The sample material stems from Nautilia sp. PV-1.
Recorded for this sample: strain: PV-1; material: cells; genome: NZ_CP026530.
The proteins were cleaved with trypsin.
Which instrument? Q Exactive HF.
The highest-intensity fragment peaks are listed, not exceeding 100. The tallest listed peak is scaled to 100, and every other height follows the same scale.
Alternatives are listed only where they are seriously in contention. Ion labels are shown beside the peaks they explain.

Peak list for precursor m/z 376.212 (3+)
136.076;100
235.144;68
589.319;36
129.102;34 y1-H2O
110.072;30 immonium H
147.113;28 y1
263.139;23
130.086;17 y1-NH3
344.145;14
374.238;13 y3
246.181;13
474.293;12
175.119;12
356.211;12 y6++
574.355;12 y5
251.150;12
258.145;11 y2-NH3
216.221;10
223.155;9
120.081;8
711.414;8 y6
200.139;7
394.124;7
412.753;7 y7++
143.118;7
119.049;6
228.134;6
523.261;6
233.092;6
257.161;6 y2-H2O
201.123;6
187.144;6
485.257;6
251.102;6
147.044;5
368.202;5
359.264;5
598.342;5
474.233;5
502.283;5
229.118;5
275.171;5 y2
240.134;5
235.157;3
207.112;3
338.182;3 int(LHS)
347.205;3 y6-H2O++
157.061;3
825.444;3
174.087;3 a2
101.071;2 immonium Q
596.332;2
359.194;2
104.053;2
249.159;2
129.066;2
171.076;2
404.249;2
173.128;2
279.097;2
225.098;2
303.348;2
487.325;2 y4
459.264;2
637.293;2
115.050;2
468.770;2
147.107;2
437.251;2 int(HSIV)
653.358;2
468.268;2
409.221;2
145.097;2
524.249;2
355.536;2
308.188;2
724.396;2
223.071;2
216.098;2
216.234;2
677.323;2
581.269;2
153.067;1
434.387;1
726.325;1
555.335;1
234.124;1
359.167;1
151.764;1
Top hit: NSTLHSIVQK (prob. 99%)
Modified residues: none
Elemental formula: C48H83N15O16
Calculated monoisotopic mass: 1125.6142 Da
Explained intensity: 28%
Neutral mass: 1125.614 Da